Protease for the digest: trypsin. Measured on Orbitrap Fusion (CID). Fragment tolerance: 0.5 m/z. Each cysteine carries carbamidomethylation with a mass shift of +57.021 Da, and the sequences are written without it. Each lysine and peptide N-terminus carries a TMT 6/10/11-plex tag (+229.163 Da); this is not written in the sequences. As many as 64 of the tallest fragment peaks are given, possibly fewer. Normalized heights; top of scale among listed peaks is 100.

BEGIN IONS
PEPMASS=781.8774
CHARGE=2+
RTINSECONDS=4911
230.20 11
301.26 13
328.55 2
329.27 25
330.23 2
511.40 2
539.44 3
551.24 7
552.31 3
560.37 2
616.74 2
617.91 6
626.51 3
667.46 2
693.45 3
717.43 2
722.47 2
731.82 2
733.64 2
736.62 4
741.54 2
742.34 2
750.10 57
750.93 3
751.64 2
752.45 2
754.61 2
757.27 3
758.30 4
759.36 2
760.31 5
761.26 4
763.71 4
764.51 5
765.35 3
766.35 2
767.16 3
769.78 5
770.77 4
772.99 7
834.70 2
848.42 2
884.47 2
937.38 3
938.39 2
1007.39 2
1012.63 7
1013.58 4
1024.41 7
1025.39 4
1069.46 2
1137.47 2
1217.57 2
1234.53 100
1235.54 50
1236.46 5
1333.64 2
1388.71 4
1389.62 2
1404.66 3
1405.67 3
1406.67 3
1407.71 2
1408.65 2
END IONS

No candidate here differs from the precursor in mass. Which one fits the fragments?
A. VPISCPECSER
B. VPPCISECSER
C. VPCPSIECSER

VPISCPECSER (A).

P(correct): 0.99
Ion assignments:
  301.26 a1
  329.27 b1
  511.40 a3
  539.44 b3
  551.24 y4
  552.31 y4 isotope
  617.91 y10++
  626.51 b4
  760.31 y6-NH3
  772.99 p-H2O++
  937.38 y7
  938.39 y7 isotope
  1012.63 b7
  1013.58 b7 isotope
  1024.41 y8
  1025.39 y8 isotope
  1217.57 y10-NH3
  1234.53 y10
  1235.54 y10 isotope
  1388.71 b10
  1389.62 b10 isotope